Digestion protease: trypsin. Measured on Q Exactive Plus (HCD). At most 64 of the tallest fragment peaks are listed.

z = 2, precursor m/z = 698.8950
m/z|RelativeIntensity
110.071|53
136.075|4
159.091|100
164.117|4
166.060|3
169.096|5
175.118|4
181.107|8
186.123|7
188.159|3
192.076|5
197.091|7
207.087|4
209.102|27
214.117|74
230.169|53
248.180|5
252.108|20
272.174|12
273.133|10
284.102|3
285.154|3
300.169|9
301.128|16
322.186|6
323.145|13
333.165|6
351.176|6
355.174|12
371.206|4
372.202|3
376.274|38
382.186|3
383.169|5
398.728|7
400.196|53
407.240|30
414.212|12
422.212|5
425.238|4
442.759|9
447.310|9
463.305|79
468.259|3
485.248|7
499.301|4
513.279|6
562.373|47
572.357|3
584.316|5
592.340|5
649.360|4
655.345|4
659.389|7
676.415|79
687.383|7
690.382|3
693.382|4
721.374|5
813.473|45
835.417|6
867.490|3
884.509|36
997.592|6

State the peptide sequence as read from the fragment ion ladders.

Since the precursor at m/z 698.8950 has charge 2+, its neutral mass is 1395.775 Da.

y-ion series, C-terminus onward, starting at 19.018 (water plus a proton):
y1 376.274: +357.256 = K(+229.16)
y2 463.305: +87.031 = S
y3 562.373: +99.068 = V
y4 676.415: +114.042 = N
y5 813.473: +137.058 = H
y6 884.509: +71.036 = A
y7 997.592: +113.083 = L/I
Spacing between the final y ion and MH+: 399.19 = a gap, not read here

Reading from the N-terminal end, the b series starts at a proton (1.007):
b2 214.117: +213.110 = a mass that would fit G + R, or N + V
b3 400.196: +186.079 = W
b4 513.279: +113.083 = L/I
b5 584.316: +71.037 = A
b6 721.374: +137.058 = H
b7 835.417: +114.043 = N
Step from the last b ion to MH+ less water: 543.36 = a mass that would fit K(+229.16) + W

That gives <gap 213.110>WLAHNVSK[TMT6plex]; these steps do not settle the rest. Any L could be I.

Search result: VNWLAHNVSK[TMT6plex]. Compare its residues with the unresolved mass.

VN weighs 213.111, for the gap of 213.110.
Total: 1395.783 Da calculated, 1395.775 Da from the precursor.

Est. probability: 99%
Assigned peaks:
imm(H) 110.071
imm(W) 159.091
internal AH-CO 181.107
a2 186.123
b2-NH3 197.091
internal AH 209.102
b2 214.117
intact tag 230.169
internal HN 252.108
internal WL-CO 272.174
internal NW-CO 273.133
internal WL 300.169
internal NW 301.128
internal LAH 322.186
internal AHN 323.145
internal HNV 351.176
internal WLA 371.206
a3 372.202
y1 376.274
b3-H2O 382.186
b3-NH3 383.169
y5-NH3++ 398.728
b3 400.196
y5++ 407.240
internal NWL 414.212
internal AHNV 422.212
y6++ 442.759
y2 463.305
internal NWLA 485.248
y7++ 499.301
b4 513.279
y3 562.373
b5 584.316
y8++ 592.340
y9++ 649.360
y4-NH3 659.389
y4 676.415
precursor-NH3++ 690.382
a6 693.382
b6 721.374
y5 813.473
b7 835.417
y6-NH3 867.490
y6 884.509
y7 997.592